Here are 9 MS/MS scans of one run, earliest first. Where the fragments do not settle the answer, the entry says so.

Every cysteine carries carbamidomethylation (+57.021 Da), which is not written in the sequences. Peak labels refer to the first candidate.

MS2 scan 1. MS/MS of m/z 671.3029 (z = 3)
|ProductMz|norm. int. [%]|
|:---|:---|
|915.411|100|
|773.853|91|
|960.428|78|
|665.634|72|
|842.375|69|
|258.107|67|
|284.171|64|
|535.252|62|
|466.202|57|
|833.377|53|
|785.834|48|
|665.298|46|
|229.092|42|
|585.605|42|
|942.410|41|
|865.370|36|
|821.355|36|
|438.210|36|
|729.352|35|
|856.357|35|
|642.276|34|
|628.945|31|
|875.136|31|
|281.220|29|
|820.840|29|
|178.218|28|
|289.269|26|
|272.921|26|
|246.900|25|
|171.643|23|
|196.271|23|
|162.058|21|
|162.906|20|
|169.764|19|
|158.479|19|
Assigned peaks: 258.107 [b3], 284.171 [y2], 438.210 [a5], 466.202 [b5], 585.605 [y18^3], 642.276 [b14^2], 665.298 [p-18^3], 665.634 [p-17^3], 729.352 [y7], 773.853 [y16^2], 785.834 [b17^2], 821.355 [b18^2], 833.377 [y17-18^2], 842.375 [y17^2], 915.411 [y9], 942.410 [b11-18], 960.428 [b11]
Assignment: AADAHGAHGTAHGESAEASHK - good
Modifications: none
Error: -1.2 ppm
Backbone bonds with an ion: 9 of 20
Taxon: Flavobacterium johnsoniae
Order not shown by the fragments: A1-D3, G6-A11, G13-E14, S15-E17, H20-K21

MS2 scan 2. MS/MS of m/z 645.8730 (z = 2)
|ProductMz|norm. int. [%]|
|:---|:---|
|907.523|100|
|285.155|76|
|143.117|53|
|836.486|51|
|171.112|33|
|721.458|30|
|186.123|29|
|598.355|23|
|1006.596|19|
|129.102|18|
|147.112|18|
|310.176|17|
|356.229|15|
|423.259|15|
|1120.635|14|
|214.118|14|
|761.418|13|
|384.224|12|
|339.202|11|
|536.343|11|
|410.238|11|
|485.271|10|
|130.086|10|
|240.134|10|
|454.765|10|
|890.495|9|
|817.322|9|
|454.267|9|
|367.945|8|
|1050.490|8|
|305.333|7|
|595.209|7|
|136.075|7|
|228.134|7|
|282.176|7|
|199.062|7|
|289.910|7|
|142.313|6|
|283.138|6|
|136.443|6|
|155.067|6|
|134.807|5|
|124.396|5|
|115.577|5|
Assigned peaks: 129.102 [y1-18], 130.086 [y1-17], 136.075 [Imm-Y], 143.117 [a2], 147.112 [y1], 171.112 [b2], 186.123 [int(GK)], 214.118 [int(NV)], 228.134 [int(LN)], 285.155 [b3], 310.176 [y2], 356.229 [a4], 384.224 [b4], 423.259 [y3], 454.267 [y8^2], 454.765 [y8^2 13C], 536.343 [y4], 721.458 [y6], 836.486 [y7], 890.495 [y8-17], 907.523 [y8], 1006.596 [y9], 1120.635 [y10]
Assignment: GLNVAN[+0.9840]GKILYK - firm
Modifications: deamidation on N6
Error: -2.2 ppm
Backbone bonds with an ion: 9 of 11
Taxon: Flavobacterium johnsoniae
Order not shown by the fragments: G1-L2, G7-K8

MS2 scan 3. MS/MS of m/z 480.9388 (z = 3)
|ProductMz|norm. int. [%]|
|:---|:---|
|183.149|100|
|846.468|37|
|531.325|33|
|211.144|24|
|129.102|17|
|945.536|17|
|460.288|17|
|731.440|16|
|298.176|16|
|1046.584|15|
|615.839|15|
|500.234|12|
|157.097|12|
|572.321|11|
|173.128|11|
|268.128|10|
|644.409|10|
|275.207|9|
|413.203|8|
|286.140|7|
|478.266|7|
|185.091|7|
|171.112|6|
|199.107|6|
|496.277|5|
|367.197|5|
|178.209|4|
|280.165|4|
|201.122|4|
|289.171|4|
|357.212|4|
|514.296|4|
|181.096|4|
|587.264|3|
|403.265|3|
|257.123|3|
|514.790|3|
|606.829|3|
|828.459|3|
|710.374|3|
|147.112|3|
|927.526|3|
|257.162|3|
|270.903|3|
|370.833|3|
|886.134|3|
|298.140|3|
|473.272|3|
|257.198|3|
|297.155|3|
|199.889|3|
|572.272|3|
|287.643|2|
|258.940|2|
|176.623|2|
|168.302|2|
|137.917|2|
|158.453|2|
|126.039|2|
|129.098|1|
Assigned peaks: 129.102 [y1-18], 147.112 [y1], 157.097 [int(SP-28)], 171.112 [int(PT-28)], 173.128 [int(IS-28)], 181.096 [int(PT-18)], 183.149 [a2], 185.091 [int(SP)], 199.107 [int(PT)], 201.122 [int(IS)], 211.144 [b2], 257.123 [int(AGQ)], 257.162 [int(QK)], 257.198 [y2-18], 268.128 [int(SPT-18)], 275.207 [y2], 280.165 [b3-18], 286.140 [int(SPT)], 298.176 [b3], 403.265 [y3], 413.203 [int(PTVD)], 460.288 [y4], 473.272 [y9^2], 478.266 [b5-18], 496.277 [b5], 500.234 [int(PTVDS)], 514.296 [y5-17], 514.790 [y10-18^2], 531.325 [y5], 572.321 [y11^2], 606.829 [y12-18^2], 615.839 [y12^2], 644.409 [y6], 710.374 [b7], 731.440 [y7], 828.459 [y8-18], 846.468 [y8], 927.526 [y9-18], 945.536 [y9], 1046.584 [y10]
Assignment: [+26.0157]-AISPTVDSIAGQKK - good
Modifications: an acetaldehyde adduct on the N-terminus
Error: -2.6 ppm
Backbone bonds with an ion: 12 of 13
Taxon: Flavobacterium johnsoniae
Order not shown by the fragments: A1-I2

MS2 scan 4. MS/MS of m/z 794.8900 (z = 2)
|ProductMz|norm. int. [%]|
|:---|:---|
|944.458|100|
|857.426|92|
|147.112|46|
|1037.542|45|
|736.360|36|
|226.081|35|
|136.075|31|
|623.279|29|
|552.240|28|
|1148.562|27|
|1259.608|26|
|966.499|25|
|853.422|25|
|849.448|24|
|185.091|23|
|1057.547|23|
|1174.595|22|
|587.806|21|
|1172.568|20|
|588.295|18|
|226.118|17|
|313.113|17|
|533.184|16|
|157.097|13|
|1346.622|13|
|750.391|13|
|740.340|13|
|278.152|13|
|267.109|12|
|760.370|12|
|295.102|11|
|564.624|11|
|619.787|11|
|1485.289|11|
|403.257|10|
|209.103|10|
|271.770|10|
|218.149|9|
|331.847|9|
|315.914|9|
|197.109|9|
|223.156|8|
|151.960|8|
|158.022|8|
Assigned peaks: 136.075 [Imm-Y], 147.112 [y1], 157.097 [a2], 185.091 [b2], 209.103 [int(HA)], 267.109 [int(EH)], 278.152 [y2], 552.240 [b5], 587.806 [y10^2], 623.279 [b6], 736.360 [b7], 740.340 [y6], 849.448 [b8], 853.422 [y7], 966.499 [y8], 1037.542 [y9], 1148.562 [b11], 1174.595 [y10]
Assignment: [+26.0157]-SATEHAILNANYMK - fair

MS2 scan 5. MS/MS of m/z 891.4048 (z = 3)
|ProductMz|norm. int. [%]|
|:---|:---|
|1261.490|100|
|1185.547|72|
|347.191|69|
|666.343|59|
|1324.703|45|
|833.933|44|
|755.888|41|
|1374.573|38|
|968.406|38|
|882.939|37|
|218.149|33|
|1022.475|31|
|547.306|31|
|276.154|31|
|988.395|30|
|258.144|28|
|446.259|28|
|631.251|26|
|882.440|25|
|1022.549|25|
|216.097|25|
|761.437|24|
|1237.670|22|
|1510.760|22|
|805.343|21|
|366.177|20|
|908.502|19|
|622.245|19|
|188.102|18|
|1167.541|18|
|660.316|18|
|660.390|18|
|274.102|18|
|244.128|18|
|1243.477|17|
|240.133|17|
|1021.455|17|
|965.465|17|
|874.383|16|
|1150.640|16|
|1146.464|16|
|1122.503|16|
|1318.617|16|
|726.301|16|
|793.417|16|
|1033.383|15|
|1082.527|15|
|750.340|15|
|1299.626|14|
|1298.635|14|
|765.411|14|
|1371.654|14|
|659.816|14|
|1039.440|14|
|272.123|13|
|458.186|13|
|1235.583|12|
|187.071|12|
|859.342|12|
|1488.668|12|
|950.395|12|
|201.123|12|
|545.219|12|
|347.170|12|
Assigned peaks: 201.123 [a2], 218.149 [y2], 274.102 [int(SEG)], 366.177 [b3], 622.245 [b12-18^2], 631.251 [b12^2], 726.301 [b7], 793.417 [y6], 965.465 [y8], 988.395 [b9], 1146.464 [b11], 1167.541 [y10-18], 1185.547 [y10], 1243.477 [b12-18], 1261.490 [b12], 1298.635 [y11], 1374.573 [b13]
Assignment: LDHSEGSFDSADLIYGGDTQKW[+31.9898]AK - speculative

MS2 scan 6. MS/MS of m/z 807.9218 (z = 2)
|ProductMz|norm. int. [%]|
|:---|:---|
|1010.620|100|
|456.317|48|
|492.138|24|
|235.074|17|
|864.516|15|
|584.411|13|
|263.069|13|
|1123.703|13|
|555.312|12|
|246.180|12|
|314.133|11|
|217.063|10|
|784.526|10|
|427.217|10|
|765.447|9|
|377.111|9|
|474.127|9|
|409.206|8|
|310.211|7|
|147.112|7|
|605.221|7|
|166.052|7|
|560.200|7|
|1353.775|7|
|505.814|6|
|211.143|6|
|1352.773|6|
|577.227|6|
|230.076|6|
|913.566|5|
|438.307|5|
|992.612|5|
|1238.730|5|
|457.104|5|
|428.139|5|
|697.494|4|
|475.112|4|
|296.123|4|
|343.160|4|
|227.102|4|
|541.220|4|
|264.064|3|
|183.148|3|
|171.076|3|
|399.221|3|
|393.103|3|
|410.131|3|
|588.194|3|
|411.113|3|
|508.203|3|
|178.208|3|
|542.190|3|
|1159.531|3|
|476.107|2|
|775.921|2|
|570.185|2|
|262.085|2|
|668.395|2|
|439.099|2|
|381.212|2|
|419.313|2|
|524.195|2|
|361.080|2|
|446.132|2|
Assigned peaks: 147.112 [y1], 183.148 [int(LP-28)], 211.143 [int(LP)], 227.102 [int(PE)], 230.076 [int(ND)], 235.074 [a2], 246.180 [y2], 262.085 [int(M[+15.9949]N)], 263.069 [b2], 296.123 [int(PES-18)], 310.211 [int(PIV)], 314.133 [int(PES)], 343.160 [int(NDL)], 377.111 [b3], 427.217 [int(LPES)], 428.139 [b4-64], 438.307 [y4-18], 456.317 [y4], 474.127 [b4-18], 475.112 [b4-17], 492.138 [b4], 505.814 [y9^2], 541.220 [b5-64], 555.312 [int(PESIK)], 577.227 [a5], 584.411 [y5], 588.194 [b5-17], 605.221 [b5], 697.494 [y6], 775.921 [p-64^2], 784.526 [y7], 913.566 [y8], 992.612 [y9-18], 1010.620 [y9], 1123.703 [y10], 1159.531 [b10], 1238.730 [y11], 1352.773 [y12], 1353.775 [y12 13C]
Assignment: N[+0.9840]M[+15.9949]NDLPESIKPIVK - good
Modifications: deamidation on N1 and oxidation on M2
Error: -2.7 ppm
Backbone bonds with an ion: 11 of 13
Taxon: Flavobacterium johnsoniae
Order not shown by the fragments: N1-M2, P11-I12

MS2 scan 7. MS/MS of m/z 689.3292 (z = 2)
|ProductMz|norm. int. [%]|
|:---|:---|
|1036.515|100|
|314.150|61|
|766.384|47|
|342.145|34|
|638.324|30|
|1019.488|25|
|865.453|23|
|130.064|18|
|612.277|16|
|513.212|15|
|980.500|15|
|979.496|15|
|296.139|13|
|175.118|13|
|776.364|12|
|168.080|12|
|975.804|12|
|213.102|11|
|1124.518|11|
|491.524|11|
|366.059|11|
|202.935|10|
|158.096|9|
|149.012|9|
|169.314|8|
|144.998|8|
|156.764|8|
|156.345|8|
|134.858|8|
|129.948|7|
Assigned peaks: 175.118 [y1], 314.150 [a2], 342.145 [b2], 513.212 [b4], 612.277 [b5], 638.324 [y5], 766.384 [y6], 865.453 [y7], 979.496 [y8], 980.500 [y8 13C], 1019.488 [y9-17], 1036.515 [y9]
Assignment: [+26.0157]-EWGNVQTAYQR - good
Modifications: an acetaldehyde adduct on the N-terminus
Error: -2.5 ppm
Backbone bonds with an ion: 6 of 10
Taxon: Flavobacterium johnsoniae
Order not shown by the fragments: E1-W2, T7-Q10

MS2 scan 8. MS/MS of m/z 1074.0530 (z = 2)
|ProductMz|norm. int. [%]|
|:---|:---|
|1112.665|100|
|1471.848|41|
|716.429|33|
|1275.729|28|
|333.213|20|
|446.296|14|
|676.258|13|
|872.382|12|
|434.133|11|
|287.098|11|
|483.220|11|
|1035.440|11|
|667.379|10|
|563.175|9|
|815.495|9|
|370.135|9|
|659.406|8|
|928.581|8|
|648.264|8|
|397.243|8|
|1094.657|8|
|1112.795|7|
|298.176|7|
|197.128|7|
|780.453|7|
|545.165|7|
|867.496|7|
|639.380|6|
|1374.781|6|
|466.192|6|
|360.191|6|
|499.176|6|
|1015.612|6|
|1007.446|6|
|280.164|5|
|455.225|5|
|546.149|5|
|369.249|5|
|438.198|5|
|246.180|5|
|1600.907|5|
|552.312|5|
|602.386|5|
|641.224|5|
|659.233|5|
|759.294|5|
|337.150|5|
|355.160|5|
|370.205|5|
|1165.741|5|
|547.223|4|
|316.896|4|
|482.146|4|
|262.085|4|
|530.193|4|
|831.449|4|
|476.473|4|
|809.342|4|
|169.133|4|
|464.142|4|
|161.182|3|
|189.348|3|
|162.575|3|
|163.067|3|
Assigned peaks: 169.133 [int(PV-28)], 197.128 [int(PV)], 246.180 [y2], 262.085 [int(NM[+15.9949])], 280.164 [int(PSL-18)], 287.098 [int(N[+0.9840]GN)], 298.176 [int(PSL)], 333.213 [y3], 360.191 [int(PVY)], 397.243 [int(PSLV)], 434.133 [int(N[+0.9840]GNM[+15.9949])], 446.296 [y4], 483.220 [b5-64], 530.193 [b5-17], 602.386 [y6], 648.264 [a6], 659.233 [b6-17], 659.406 [y7], 676.258 [b6], 716.429 [y8], 815.495 [y9], 872.382 [b8], 928.581 [y10], 1007.446 [a9], 1015.612 [y11], 1035.440 [b9], 1094.657 [y12-18], 1112.665 [y12], 1275.729 [y13], 1471.848 [y15]
Assignment: LN[+0.9840]GNM[+15.9949]EPVYPSLVGGGVLSVK - good
Modifications: deamidation on N2 and oxidation on M5
Error: -3.1 ppm
Backbone bonds with an ion: 12 of 20
Taxon: Flavobacterium johnsoniae
Order not shown by the fragments: L1-E6, P7-V8, G16-V17, V20-K21

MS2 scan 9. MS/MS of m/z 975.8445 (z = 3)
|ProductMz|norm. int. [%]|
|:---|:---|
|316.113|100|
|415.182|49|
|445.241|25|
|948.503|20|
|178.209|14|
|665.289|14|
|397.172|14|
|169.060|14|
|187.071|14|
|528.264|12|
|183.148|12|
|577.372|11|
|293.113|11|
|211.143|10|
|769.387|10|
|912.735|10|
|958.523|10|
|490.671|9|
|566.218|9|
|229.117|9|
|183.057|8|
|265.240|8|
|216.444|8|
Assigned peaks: 169.060 [b2-18], 183.148 [int(PI-28)], 187.071 [b2], 211.143 [int(PI)], 229.117 [int(EV)], 293.113 [int(YE)], 316.113 [b3], 397.172 [b4-18], 415.182 [b4], 528.264 [b5], 566.218 [int(PESHD)], 577.372 [y5], 665.289 [int(PESHDV)], 948.503 [y17^2]
Assignment: [+42.0106]-SGEVIYEPIPESHDVLNKDIAFAVIK - tentative

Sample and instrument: The specimen is from Flavobacterium johnsoniae UW101. Protein digestion was performed with trypsin. Spectrometer: Orbitrap Fusion Lumos.